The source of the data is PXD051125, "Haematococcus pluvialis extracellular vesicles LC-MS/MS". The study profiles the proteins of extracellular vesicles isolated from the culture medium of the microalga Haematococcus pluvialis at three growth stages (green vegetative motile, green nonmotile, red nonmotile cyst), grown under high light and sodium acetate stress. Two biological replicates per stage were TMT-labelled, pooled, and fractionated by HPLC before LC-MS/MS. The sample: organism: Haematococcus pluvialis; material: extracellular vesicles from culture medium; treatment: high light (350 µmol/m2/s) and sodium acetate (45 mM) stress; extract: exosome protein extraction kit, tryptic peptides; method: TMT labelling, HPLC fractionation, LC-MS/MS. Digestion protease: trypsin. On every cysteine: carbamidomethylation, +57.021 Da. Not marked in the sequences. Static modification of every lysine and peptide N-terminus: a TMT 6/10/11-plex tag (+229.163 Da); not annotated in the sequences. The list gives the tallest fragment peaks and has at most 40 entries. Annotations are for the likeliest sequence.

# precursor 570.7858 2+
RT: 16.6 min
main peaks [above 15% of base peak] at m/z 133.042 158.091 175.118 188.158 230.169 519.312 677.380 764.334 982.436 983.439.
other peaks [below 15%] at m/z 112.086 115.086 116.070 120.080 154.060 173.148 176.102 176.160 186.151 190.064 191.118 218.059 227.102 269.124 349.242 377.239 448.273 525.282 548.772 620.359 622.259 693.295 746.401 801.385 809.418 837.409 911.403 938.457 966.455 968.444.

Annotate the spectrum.
175.118 = y1; 622.259 = y5; 693.295 = y6; 764.334 = y7; 377.239 = b1; 448.273 = b2; 519.312 = b3; 620.359 = b4; 677.380 = b5; 837.409 = b6; 966.455 = b7; 158.091 = y1-NH3; 349.242 = a1; 809.418 = a6; 938.457 = a7; 190.064 = internal-GC-CO; 218.059 = internal-GC; 112.086 = imm R-NH3; 120.080 = imm F; 133.042 = imm C(cam); 230.169 = cleaved tag

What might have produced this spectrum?
FAATGCER
Match confidence: near certain, 99%

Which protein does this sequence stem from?
Sacchrp_dh_NADP domain-containing protein (HaLaN_17351, A0A699ZGE2, Haematococcus lacustris), residues 102 to 109.

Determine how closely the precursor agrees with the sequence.
The expected m/z is 570.7871, making the error -2.3 ppm.

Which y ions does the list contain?
y1, y5, y6 and y7.